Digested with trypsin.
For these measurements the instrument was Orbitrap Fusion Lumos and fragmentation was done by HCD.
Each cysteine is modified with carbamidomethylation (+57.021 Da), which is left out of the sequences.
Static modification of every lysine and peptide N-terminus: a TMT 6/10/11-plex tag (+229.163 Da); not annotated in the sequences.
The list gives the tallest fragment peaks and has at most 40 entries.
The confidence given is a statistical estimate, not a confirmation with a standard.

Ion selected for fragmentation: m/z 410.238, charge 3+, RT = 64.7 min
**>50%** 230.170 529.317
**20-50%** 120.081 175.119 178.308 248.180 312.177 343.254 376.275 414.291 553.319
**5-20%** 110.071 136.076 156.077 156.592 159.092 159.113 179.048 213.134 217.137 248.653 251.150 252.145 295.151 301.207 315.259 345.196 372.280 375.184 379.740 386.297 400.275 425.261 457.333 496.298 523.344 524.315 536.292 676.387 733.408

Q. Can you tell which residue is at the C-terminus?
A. That is arginine (R).

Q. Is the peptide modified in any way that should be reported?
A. The answer is no.

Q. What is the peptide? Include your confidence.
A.
* LADFGALHR (prob. 99%)

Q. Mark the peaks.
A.
* 175.119 = y1
* 312.177 = y2
* 156.592 = y2²⁺
* 425.261 = y3
* 213.134 = y3²⁺
* 496.298 = y4
* 248.653 = y4²⁺
* 553.319 = y5
* 343.254 = b1
* 414.291 = b2
* 529.317 = b3
* 676.387 = b4
* 733.408 = b5
* 295.151 = y2-NH3
* 536.292 = y5-NH3
* 315.259 = a1
* 386.297 = a2
* 251.150 = LH internal
* 110.071 = immonium H
* 120.081 = immonium F
* 230.170 = whole tag

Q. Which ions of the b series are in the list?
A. b1, b2, b3, b4 and b5.

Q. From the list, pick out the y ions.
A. y1, y2, y3, y4 and y5.

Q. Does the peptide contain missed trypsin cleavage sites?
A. There are none.

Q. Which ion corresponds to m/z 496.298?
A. m/z 496.298 is assigned as y4, that is, the last 4 residues (ALHR), charge 1+.